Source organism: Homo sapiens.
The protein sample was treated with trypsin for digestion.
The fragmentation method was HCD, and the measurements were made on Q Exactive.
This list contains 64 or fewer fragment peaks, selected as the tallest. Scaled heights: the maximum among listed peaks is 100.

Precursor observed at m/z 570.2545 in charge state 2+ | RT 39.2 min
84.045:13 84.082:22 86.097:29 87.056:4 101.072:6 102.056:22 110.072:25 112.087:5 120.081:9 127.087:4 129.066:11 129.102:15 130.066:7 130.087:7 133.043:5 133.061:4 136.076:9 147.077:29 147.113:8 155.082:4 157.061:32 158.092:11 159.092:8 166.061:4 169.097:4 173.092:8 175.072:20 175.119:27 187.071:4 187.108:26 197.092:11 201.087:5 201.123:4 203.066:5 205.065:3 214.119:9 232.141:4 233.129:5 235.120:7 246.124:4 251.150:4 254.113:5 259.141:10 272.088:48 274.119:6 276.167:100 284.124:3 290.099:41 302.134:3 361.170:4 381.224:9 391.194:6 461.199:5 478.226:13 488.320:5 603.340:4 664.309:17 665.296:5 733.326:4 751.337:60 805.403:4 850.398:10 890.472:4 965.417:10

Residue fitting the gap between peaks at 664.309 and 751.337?
The observed gap, 87.028, agrees with the residue mass of serine (S), 87.032.

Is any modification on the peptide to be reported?
None to report.

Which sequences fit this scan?
SSDVSWSDTR (very high)

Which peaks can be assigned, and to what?
immonium R-NH3 112.087, a2 147.077, b2-H2O 157.061, y1-NH3 158.092, immonium W 159.092, internal VS-H2O 169.097, b2 175.072, y1 175.119, internal VS 187.108, internal SD 203.066, internal SW-CO 246.124, y2-NH3 259.141, b3-H2O 272.088, internal SW 274.119, y2 276.167, internal SDV-H2O 284.124, b3 290.099, internal SDV 302.134, y3 391.194, y4-NH3 461.199, y4 478.226, y5 664.309, y6-H2O 733.326, y6 751.337, y7 850.398